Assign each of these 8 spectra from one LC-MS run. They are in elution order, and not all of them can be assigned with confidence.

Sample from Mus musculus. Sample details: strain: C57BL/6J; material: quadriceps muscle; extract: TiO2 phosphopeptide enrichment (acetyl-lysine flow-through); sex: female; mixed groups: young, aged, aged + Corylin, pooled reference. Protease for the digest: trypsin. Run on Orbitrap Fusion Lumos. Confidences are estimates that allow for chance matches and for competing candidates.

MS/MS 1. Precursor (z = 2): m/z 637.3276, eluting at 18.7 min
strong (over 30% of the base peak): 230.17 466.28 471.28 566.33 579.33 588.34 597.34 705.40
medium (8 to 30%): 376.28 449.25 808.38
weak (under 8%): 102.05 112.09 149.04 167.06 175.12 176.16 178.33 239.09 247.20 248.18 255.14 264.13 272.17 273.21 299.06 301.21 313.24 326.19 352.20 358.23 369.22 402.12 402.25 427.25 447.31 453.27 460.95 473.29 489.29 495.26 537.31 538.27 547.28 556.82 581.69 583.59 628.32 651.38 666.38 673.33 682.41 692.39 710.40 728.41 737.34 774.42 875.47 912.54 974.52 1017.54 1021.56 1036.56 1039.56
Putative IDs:
- (+229.16)-ATS(+79.97)PAAPPPR [0.99]
Fragment annotation: imm. R-NH3 (112.09), y1 (175.12), cleaved tag (230.17), y2-NH3 (255.14), y2 (272.17), a1 (273.21), b1 (301.21), y3-NH3 (352.20), y3 (369.22), b2 (402.25), y4-NH3 (449.25), y4 (466.28), b3-H3PO4 (471.28), y5 (537.31), p-H3PO4^2 (588.34), p-H2O^2 (628.32), y7 (705.40), b6-H3PO4 (710.40), b5 (737.34), y8-H3PO4 (774.42), b6 (808.38), y9-H3PO4 (875.47)

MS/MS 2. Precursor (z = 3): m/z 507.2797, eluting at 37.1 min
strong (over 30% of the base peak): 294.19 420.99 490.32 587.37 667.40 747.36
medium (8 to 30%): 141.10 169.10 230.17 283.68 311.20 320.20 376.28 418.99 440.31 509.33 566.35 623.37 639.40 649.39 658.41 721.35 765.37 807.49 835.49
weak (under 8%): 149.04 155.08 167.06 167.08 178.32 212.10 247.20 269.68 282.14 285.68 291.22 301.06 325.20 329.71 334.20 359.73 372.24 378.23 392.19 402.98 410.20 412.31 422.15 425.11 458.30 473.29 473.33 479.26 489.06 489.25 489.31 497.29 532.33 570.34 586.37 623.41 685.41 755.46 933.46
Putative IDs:
- (+229.16)-PLS(+79.97)GTPAPNK(+229.16) [0.99]
Fragment annotation: int. PA-CO (141.10), int. PA (169.10), int. PN (212.10), cleaved tag (230.17), y3-NH3^2 (285.68), y3^2 (294.19), y4^2 (329.71), y1 (376.28), y5^2 (378.23), a2 (412.31), b2 (440.31), y2-NH3 (473.29), y2 (490.32), b3-H3PO4 (509.33), b4-H3PO4 (566.35), y3-NH3 (570.34), y3 (587.37), y4 (658.41), b5-H3PO4 (667.40), b5-H2O (747.36), y5 (755.46), b5 (765.37), b7-H3PO4 (835.49), b7 (933.46)

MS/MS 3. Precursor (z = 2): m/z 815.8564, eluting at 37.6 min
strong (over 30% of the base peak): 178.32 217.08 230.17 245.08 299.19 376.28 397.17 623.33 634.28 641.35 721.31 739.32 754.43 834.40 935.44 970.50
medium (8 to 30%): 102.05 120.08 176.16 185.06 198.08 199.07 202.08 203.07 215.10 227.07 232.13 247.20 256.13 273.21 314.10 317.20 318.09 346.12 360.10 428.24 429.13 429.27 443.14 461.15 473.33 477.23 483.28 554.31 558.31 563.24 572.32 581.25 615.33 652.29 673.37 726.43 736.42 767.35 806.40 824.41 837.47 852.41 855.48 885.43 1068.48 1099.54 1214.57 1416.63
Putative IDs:
- (+229.16)-S(+79.97)PSASITDEDSNV [0.99]
Fragment annotation: imm. E (102.05), int. DS-H2O (185.06), int. TD-H2O (199.07), int. SN (202.08), int. DS (203.07), y2-NH3 (215.10), int. TD (217.08), int. DE-H2O (227.07), cleaved tag (230.17), y2 (232.13), int. DE (245.08), int. PSA (256.13), int. TDE (346.12), int. DED (360.10), b1 (397.17), int. TDED (461.15), b3-H3PO4 (483.28), b4-H3PO4 (554.31), b3-H2O (563.24), b3 (581.25), b4-H2O (634.28), b5-H3PO4 (641.35), b4 (652.29), b5-H2O (721.31), b5 (739.32), b6-H3PO4 (754.43), a6 (824.41), b6-H2O (834.40), b6 (852.41), b7-H3PO4 (855.48), b7-H2O (935.44), b8-H3PO4 (970.50), b8 (1068.48), b9-H3PO4 (1099.54), b10-H3PO4 (1214.57)

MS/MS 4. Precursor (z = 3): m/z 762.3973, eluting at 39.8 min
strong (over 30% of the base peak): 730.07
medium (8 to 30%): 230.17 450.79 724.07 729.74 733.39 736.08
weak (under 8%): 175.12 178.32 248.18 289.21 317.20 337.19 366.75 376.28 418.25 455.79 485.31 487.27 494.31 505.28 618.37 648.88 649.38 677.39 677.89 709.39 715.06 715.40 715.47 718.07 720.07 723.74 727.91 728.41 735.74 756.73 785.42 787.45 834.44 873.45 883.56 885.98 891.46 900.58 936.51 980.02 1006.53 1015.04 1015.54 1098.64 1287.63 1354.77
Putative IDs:
- (+229.16)-STSIDTGPTES(+79.97)PASLK(+229.16)R [0.90]
- (+229.16)-STSIDTGPT(+79.97)ESPASLK(+229.16)R [0.05]
The site of the modification is ambiguous.
Fragment annotation (best match): y1 (175.12), cleaved tag (230.17), a1 (289.21), b1 (317.20), y4^2 (366.75), b2 (418.25), y6^2 (450.79), y7-H3PO4^2 (485.31), b3-H2O (487.27), b3 (505.28), b4 (618.37), y10-H3PO4^2 (648.88), y10-H3PO4^2 13C (649.38), y11-H3PO4^2 (677.39), y11-H3PO4^2 13C (677.89), y4-NH3 (715.47), y12-H3PO4^2 (727.91), y12-H3PO4^2 13C (728.41), p-H3PO4^3 (729.74), b5 (733.39), p-NH3^3 (756.73), y13-H3PO4^2 (785.42), b6 (834.44), b7-H2O (873.45), y6-NH3 (883.56), b7 (891.46), y6 (900.58), y8-H3PO4 (1098.64), b11-H3PO4 (1287.63)

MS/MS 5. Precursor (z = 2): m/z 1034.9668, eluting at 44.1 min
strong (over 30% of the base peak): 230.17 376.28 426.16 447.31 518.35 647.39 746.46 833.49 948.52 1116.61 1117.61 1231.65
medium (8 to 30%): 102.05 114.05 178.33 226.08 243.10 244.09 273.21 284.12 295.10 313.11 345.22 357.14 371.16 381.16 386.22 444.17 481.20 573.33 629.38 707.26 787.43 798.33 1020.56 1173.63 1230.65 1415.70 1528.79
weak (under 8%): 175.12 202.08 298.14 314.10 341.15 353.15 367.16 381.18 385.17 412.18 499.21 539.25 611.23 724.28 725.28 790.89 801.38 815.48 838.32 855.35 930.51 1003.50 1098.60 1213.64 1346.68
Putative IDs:
- (+42.01)-AENSLS(+79.97)DGGPADSVEAAK(+229.16) [0.90]
- (+42.01)-AENS(+79.97)LSDGGPADSVEAAK(+229.16) [0.05]
The site of the modification is ambiguous.
Fragment annotation (best match): imm. E (102.05), b1 (114.05), int. NS (202.08), int. EN-H2O (226.08), cleaved tag (230.17), b2 (243.10), int. EN (244.09), int. PAD (284.12), int. GPAD (341.15), b3 (357.14), int. PADS (371.16), y1 (376.28), b4-H2O (426.16), b4 (444.17), y2 (447.31), y3 (518.35), b5-H2O (539.25), y4-H2O (629.38), y4 (647.39), y5 (746.46), b8-H3PO4 (798.33), y6-H2O (815.48), y6 (833.49), b9-H3PO4 (855.35), y7-H2O (930.51), y7 (948.52), y9-H2O (1098.60), y9 (1116.61), y9 13C (1117.61), y10 (1173.63), y11 (1230.65), y11 13C (1231.65)

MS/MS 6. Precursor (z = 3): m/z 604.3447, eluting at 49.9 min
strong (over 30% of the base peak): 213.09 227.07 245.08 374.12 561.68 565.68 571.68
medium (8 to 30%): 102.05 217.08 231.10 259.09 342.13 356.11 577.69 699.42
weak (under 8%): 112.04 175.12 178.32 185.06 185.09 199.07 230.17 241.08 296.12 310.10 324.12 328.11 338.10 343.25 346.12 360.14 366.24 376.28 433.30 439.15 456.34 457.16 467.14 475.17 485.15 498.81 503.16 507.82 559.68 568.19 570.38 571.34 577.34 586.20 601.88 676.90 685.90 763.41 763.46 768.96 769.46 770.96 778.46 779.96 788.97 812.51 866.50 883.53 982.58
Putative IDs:
- (+229.16)-LINELS(+79.97)TQK(+229.16)AR [0.70]
- (+229.16)-LINELST(+79.97)QK(+229.16)AR [0.25]
The site of the modification is ambiguous.
Fragment annotation (best match): imm. E (102.05), y1 (175.12), cleaved tag (230.17), b1 (343.25), y4^2 (366.24), b2 (456.34), y7-H3PO4^2 (507.82), b3 (570.38), p-H3PO4^3 (571.68), y10-H3PO4^2 (685.90), b4 (699.42), b5 (812.51), b7-H3PO4 (982.58)

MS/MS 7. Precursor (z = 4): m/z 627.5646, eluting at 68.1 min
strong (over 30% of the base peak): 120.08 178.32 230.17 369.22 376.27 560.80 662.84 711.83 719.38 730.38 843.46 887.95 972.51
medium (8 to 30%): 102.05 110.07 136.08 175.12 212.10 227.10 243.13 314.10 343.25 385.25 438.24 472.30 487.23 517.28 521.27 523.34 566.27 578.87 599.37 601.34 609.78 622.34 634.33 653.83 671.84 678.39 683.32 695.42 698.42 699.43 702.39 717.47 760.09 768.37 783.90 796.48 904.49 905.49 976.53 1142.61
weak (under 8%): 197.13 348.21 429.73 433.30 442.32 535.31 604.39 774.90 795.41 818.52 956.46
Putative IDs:
- (+229.16)-LEEELELGFSASPPSRS(+79.97)PPR [0.85]
- (+229.16)-LEEELELGFSASPPS(+79.97)RSPPR [0.10]
The site of the modification is ambiguous.
Fragment annotation (best match): imm. E (102.05), imm. F (120.08), y1 (175.12), cleaved tag (230.17), int. EL (243.13), b1 (343.25), y3 (369.22), y4-H3PO4 (438.24), b2 (472.30), y8^2 (487.23), y10-H3PO4^2 (517.28), y11-H3PO4^2 (560.80), y10^2 (566.27), b3 (601.34), y11^2 (609.78), y12-H3PO4^2 (634.33), y13-H3PO4^2 (662.84), y12^2 (683.32), a4 (702.39), y13^2 (711.83), y14-H3PO4^2 (719.38), b4 (730.38), y14^2 (768.37), y15-H3PO4^2 (783.90), b5 (843.46), b6 (972.51), b8 (1142.61)

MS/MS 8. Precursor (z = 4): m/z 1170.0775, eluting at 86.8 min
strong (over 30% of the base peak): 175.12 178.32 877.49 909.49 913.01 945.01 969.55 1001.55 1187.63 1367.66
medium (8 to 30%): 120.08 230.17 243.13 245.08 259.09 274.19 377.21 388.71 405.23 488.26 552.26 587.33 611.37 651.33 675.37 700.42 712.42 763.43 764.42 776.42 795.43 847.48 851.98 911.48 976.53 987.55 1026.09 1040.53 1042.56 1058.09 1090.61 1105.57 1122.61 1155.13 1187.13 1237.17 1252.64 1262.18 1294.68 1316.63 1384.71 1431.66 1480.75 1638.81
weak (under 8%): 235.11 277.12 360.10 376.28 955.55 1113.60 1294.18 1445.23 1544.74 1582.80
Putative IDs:
- (+229.16)-M(+15.99)LGQTPTK(+229.16)EELDAIIEEVDEDGSGTIDFEEFLVM(+15.99)MVR [0.85]
- (+229.16)-M(+15.99)LGQTPTK(+229.16)EELDAIIEEVDEDGSGTIDFEEFLVMM(+15.99)VR [0.15]
The site of the modification is ambiguous.
Fragment annotation (best match): imm. F (120.08), y1 (175.12), cleaved tag (230.17), int. EL (243.13), int. DE (245.08), int. EE (259.09), y2 (274.19), int. FE (277.12), int. DED (360.10), b1 (377.21), y3 (405.23), y4-CH4SO (488.26), y4 (552.26), y5-CH4SO (587.33), b4-CH4SO (611.37), y5 (651.33), b4 (675.37), y6-CH4SO (700.42), b5-CH4SO (712.42), y6 (764.42), b5 (776.42), b10^2 (795.43), y7-CH4SO (847.48), b11^2 (851.98), b12^2 (909.49), y7 (911.48), b13^2 (945.01), y8-CH4SO (976.53), b14^2 (1001.55), y8 (1040.53), b15^2 (1058.09), y9-CH4SO (1105.57), b16-H2O^2 (1113.60), b16^2 (1122.61), b17^2 (1187.13), b17^2 13C (1187.63), y10-CH4SO (1252.64), b19^2 (1294.18), b19^2 13C (1294.68), y10 (1316.63), y11-CH4SO (1367.66), y11 (1431.66), y12-CH4SO (1480.75), y12 (1544.74), y14-CH4SO (1638.81)